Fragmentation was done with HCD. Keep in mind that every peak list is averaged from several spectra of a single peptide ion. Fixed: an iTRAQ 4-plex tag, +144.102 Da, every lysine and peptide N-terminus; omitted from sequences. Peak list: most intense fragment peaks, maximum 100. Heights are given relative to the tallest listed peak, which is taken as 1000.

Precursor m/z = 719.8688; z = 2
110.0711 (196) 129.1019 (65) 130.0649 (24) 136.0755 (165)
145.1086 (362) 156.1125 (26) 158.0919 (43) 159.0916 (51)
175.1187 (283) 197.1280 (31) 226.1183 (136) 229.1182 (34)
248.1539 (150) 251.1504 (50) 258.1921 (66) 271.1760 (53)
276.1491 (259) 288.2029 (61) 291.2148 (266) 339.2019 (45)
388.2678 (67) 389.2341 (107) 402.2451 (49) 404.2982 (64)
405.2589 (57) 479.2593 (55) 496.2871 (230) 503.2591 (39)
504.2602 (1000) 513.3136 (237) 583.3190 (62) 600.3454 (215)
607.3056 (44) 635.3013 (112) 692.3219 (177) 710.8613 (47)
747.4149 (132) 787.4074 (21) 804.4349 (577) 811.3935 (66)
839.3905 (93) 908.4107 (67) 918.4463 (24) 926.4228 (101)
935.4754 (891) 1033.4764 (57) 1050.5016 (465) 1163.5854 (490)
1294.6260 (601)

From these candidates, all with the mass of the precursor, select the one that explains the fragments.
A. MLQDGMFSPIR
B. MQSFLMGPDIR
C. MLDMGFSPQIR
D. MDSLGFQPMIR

The peptide is MLDMGFSPQIR (C).

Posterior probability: 0.99
Annotation: 145.1086 -> intact tag | 158.0919 -> y1-17 | 175.1187 -> y1 | 226.1183 -> int(PQ) | 229.1182 -> int(LD) | 248.1539 -> a1 | 271.1760 -> y2-17 | 276.1491 -> b1 | 288.2029 -> y2 | 339.2019 -> int(PQI) | 389.2341 -> b2 | 496.2871 -> y4-17 | 504.2602 -> b3 | 513.3136 -> y4 | 583.3190 -> y5-17 | 600.3454 -> y5 | 607.3056 -> a4 | 635.3013 -> b4 | 692.3219 -> b5 | 710.8613 -> parent-18^2 | 747.4149 -> y6 | 787.4074 -> y7-17 | 804.4349 -> y7 | 811.3935 -> a6 | 839.3905 -> b6 | 908.4107 -> b7-18 | 918.4463 -> y8-17 | 926.4228 -> b7 | 935.4754 -> y8 | 1033.4764 -> y9-17 | 1050.5016 -> y9 | 1163.5854 -> y10